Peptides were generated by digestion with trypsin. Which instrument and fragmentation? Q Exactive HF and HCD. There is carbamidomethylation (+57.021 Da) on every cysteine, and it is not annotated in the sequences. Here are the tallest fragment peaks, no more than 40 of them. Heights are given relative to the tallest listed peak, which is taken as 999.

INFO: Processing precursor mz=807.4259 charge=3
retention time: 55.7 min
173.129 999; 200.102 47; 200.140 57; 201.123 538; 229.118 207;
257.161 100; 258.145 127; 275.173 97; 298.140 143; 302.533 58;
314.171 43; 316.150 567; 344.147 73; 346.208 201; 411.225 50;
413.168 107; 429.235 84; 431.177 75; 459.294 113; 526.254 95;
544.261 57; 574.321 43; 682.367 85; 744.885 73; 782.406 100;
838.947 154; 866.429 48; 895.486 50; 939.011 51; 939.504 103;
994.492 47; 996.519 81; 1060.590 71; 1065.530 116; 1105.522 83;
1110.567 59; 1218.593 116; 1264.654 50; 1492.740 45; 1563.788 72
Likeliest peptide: SLDLDSIIDAVRTQYELIAQ(+0.98)R
Certainty: about even
Other candidates: SLDLDSIIDAVRTQ(+0.98)YELIAQR (about even)
Positional isomers that this scan does not fully resolve.
Precursor neutral mass: 2419.256 Da
Fragment assignments, taking the likeliest candidate:
173.13	a2
201.12	b2
229.12	LD internal
298.14	b3-H2O
314.17	IAQ(+0.98) internal
316.15	b3
411.23	b4-H2O
429.24	b4
431.18	DLDS internal
526.25	b5-H2O
544.26	b5
782.41	y13 2+
838.95	y14 2+
895.49	y15 2+
939.01	y16 2+
996.52	y17 2+
1110.57	y19 2+
1563.79	y13